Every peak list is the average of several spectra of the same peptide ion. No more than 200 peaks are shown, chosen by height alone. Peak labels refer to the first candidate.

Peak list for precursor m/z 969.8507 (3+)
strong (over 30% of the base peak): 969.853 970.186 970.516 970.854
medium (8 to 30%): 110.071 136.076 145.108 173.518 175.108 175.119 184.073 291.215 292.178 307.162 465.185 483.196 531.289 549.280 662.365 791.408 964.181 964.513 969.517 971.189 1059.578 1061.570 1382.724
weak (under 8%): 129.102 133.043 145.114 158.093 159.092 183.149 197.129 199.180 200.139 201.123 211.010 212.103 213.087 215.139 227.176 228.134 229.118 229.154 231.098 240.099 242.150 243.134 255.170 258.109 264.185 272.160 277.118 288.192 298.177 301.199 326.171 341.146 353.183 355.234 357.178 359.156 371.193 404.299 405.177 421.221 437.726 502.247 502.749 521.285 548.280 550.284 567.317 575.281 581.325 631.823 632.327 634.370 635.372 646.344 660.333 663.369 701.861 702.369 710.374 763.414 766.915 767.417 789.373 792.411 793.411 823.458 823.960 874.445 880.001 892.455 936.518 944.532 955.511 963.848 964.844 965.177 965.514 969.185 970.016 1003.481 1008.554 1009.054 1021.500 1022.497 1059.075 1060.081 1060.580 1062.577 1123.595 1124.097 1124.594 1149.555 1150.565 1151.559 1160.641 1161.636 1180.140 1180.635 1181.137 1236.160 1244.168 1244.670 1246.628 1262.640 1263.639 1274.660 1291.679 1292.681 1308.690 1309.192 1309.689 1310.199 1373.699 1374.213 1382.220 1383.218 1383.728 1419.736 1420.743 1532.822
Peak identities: 175.119 y1 +R, 531.289 y4 +LQD, 660.333 y5 +E, 789.373 y6 +E, 1061.570 y7 +K[iTRAQ4plex], 1160.641 y8 +V, 1291.679 y9 +M, 646.344 y9^2, 1419.736 y10 +Q, 710.374 y10^2, 1532.822 y11 +L, 766.915 y11^2, 823.458 y12^2 +L, 880.001 y13^2 +L, 1008.554 y15^2 +EQ, 1059.075 y16^2 +T, 1123.595 y17^2 +E, 1180.140 y18^2 +L, 1244.168 y19^2 +Q, 1308.690 y20^2 +E, 292.178 b1 +[iTRAQ4plex]-F, 421.221 b2 +E, 549.280 b3 +Q, 662.365 b4 +L, 791.408 b5 +E, 892.455 b6 +T, 1021.500 b7 +E, 1149.555 b8 +Q, 1262.640 b9 +L, 158.093 y1-NH3, 1274.660 y9-NH3, 701.861 y10-NH3^2, 874.445 b6-H2O, 1003.481 b7-H2O, 264.185 a1, 521.285 a3, 634.370 a4, 763.414 a5, 963.848 prec-H2O^3, 969.853 prec^3, 341.146 int(TEQ-H2O), 353.183 int(EQL-H2O), 355.234 int(QLL), 357.178 int(LQD), 359.156 int(TEQ), 371.193 int(EQL), 145.108 cleaved tag, 550.284 b3 M+1, 635.372 a4 M+1, 663.369 b4 M+1, 702.369 y10-NH3^2 M+1, 767.417 y11^2 M+1, 792.411 b5 M+1, 793.411 b5 M+2, 823.960 y12^2 M+1, 964.181 prec-H2O^3 M+1, 964.513 prec-H2O^3 M+2, 964.844 prec-H2O^3 M+3, 970.186 prec^3 M+1, 970.516 prec^3 M+2, 970.854 prec^3 M+3, 1009.054 y15^2 M+1, 1022.497 b7 M+1, 1059.578 y16^2 M+1, 1060.081 y16^2 M+2, 1060.580 y16^2 M+3, 1062.577 y7 M+1, 1124.097 y17^2 M+1, 1124.594 y17^2 M+2, 1150.565 b8 M+1, 1151.559 b8 M+2, 1161.636 y8 M+1, 1180.635 y18^2 M+1, 1181.137 y18^2 M+2, 1244.670 y19^2 M+1, 1263.639 b9 M+1, 1292.681 y9 M+1, 1309.192 y20^2 M+1, 1309.689 y20^2 M+2, 1310.199 y20^2 M+3, 1420.743 y10 M+1
Peptide: [iTRAQ4plex]-FEQLETEQLLLQMVK[iTRAQ4plex]EELQDR - very strong
PTMs: an iTRAQ 4-plex tag on the N-terminus and an iTRAQ 4-plex tag on K15; Calculated monoisotopic mass: 2906.5303 Da; Share of listed intensity explained: 64%; Cleavages seen: 18 of 20; Residues the ladder does not order: L18-D20

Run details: The material is from Plasmodium falciparum. MS2 fragmentation method: HCD.